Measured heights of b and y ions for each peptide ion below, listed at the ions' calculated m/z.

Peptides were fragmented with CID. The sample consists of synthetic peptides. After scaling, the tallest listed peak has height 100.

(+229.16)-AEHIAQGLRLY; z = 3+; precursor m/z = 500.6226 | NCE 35
933.552   4 [y8+], 820.468   63 [y7+], 751.430   8 [b5+], 749.430   47 [y6+], 680.393   7 [b4+],
659.893   10 [b10++], 621.372   42 [y5+], 603.351   7 [b9++], 567.309   100 [b3+], 564.350   6 [y4+],
535.809   2 [y9++], 525.301   1 [b8++], 468.759   11 [b7++], 467.279   7 [y8++], 451.266   4 [y3+],
440.248   48 [b6++], 430.250   17 [b2+], 410.737   4 [y7++], 376.219   55 [b5++], 375.219   5 [y6++],
340.700   57 [b4++], 295.165   2 [y2+], 284.158   43 [b3++], 182.081   2 [y1+]

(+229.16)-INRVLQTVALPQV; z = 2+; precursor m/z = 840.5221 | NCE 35
1337.790   95 [y12+], 1224.763   18 [b9+], 1153.725   16 [b8+], 1054.657   4 [b7+], 953.609   6 [b6+],
825.551   5 [b5+], 781.983   41 [b12++], 727.435   3 [y7+], 717.953   10 [b11++], 712.467   2 [b4+],
669.427   100 [b10++], 626.387   2 [y6+], 613.398   81 [b3+], 612.377   1 [y11++], 577.366   18 [b8++],
527.319   4 [y5+], 457.297   2 [b2+], 456.282   6 [y4+], 343.254   42 [b1+]

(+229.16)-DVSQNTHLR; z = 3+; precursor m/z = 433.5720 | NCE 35
874.447   1 [b6+], 773.399   3 [b5+], 659.356   8 [b4+], 640.353   12 [y5+], 562.799   4 [b8++],
531.298   12 [b3+], 526.310   13 [y4+], 506.256   7 [b7++], 477.759   5 [y8++], 444.266   10 [b2+],
428.225   100 [y7++], 425.262   40 [y3+], 384.709   4 [y6++], 345.197   8 [b1+], 320.680   11 [y5++],
288.203   10 [y2+], 263.658   5 [y4++], 213.135   5 [y3++], 175.119   9 [y1+]